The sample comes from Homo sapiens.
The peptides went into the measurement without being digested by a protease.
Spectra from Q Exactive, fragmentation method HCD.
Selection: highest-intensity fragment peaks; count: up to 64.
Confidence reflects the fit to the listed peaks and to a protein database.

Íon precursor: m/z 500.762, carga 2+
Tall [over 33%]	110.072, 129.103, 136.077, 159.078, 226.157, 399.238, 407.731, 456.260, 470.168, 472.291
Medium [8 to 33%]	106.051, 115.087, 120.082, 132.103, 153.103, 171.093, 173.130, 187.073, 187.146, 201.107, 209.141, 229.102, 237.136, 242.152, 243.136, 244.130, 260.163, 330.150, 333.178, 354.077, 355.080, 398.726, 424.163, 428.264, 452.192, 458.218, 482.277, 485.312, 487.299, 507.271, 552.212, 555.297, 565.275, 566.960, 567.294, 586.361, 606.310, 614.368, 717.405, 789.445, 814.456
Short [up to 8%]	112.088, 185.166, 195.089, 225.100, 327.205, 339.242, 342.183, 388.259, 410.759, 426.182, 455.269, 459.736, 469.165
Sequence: DAPMTPKQI - firm
Modifications: none; Calculated mass: 999.5059 Da; Intensity explained: 18%; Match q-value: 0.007
Ion assignments:
132.103  y1
260.163  y2
388.259  y3
485.312  y4
586.361  y5
717.405  y6
814.456  y7
407.731  y7++
187.073  b2
242.152  y2-H2O
243.136  y2-NH3
398.726  y7-H2O++
159.078  a2